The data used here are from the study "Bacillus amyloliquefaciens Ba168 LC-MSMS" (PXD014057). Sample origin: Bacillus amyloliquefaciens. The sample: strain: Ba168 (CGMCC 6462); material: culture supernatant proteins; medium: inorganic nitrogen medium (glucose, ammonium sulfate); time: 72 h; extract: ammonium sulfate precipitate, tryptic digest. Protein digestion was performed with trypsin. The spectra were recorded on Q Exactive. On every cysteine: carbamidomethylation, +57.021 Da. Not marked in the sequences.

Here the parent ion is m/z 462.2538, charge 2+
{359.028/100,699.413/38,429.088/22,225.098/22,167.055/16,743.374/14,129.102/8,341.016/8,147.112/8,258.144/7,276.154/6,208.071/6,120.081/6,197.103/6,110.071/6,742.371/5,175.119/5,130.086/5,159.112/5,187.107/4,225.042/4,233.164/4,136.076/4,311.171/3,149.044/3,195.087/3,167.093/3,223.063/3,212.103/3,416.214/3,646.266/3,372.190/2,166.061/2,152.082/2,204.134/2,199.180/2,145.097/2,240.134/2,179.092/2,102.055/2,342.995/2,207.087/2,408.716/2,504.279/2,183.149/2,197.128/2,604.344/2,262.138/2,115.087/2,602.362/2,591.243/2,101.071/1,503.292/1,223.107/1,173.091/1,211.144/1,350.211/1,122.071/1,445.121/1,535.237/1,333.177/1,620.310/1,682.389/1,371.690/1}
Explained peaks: 110.071 -> imm(H), 175.119 -> y_1, 197.103 -> a_2, 207.087 -> b_2-H2O, 225.098 -> b_2, 311.171 -> internal-PNV, 350.211 -> y_6^2+, 602.362 -> y_5, 682.389 -> y_6-NH3, 699.413 -> y_6
Proposed sequence: SHPNVLTR
P(correct): 75%
Also possible: none of these (25%)
Measured neutral mass: 922.493 Da